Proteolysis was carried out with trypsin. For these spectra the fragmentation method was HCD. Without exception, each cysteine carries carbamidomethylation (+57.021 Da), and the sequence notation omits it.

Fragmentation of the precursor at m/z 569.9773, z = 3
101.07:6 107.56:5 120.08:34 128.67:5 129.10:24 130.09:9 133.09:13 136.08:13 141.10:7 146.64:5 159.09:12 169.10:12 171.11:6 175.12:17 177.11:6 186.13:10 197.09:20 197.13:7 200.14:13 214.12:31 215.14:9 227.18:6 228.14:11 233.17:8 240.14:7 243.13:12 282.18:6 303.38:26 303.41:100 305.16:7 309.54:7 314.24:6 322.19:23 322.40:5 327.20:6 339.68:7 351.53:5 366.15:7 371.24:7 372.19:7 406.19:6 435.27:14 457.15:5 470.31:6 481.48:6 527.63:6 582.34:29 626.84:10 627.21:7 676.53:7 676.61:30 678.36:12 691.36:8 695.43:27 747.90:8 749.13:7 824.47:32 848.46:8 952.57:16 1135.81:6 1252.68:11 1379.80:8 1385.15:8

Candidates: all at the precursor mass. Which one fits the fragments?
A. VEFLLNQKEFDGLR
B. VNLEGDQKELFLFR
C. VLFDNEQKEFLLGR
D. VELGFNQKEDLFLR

B, which is VNLEGDQKELFLFR. Matched b and y ions per candidate: 1 for A, 13 for B, 1 for C and 2 for D.

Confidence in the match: 99%
Assignments: Imm-Q 101.07, Imm-F 120.08, y1 175.12, a2 186.13, b2-NH3 197.09, b2 214.12, y2-NH3 305.16, y2 322.19, b3 327.20, y3 435.27, y4 582.34, y10^2+ 626.84, y11^2+ 691.36, y5 695.43, y12^2+ 747.90, y6 824.47, y7 952.57, y10 1252.68